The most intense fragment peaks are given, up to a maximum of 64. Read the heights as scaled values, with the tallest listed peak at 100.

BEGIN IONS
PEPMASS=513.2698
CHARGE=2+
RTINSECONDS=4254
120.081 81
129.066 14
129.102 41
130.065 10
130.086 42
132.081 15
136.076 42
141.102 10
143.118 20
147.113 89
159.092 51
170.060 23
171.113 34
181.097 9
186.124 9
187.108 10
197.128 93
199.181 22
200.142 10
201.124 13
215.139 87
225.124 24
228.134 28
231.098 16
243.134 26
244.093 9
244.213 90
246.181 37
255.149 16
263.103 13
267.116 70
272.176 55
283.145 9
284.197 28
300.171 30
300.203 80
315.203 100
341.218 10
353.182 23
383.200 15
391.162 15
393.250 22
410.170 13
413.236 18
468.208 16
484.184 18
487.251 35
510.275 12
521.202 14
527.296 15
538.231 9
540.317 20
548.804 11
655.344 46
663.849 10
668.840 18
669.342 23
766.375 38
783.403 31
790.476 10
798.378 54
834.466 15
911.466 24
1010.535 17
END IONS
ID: ELQDFFVK (confidence 0.99)
PTMs: none
Elemental formula: C49H72N10O14
Error: +2.0 ppm
Matched intensity: 35%
Bonds covered: 6 of 7
From protein: Grainin 1 (EHI_167300, C4MAF9)
Species: Entamoeba histolytica
Neutral mass: 1024.525 Da
Order taken from the database: E1-L2
Fragment annotation: 120.08 is immonium F, 129.10 is y1-H2O+, 130.09 is y1-NH3+, 147.11 is y1+, 215.14 is a2+, 225.12 is b2-H2O+, 243.13 is b2+, 246.18 is y2+, 353.18 is b3-H2O+, 383.20 is y6-H2O++, 391.16 is QDF internal, 393.25 is y3+, 410.17 is DFF internal, 468.21 is b4-H2O+, 538.23 is QDFF internal, 540.32 is y4+, 655.34 is y5+, 766.38 is y6-NH3+, 783.40 is y6+

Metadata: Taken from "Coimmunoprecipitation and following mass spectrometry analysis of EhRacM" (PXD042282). The sample material stems from Entamoeba histolytica HM-1:IMSS. The peptides result from digestion with trypsin. Which instrument? Orbitrap Fusion Lumos.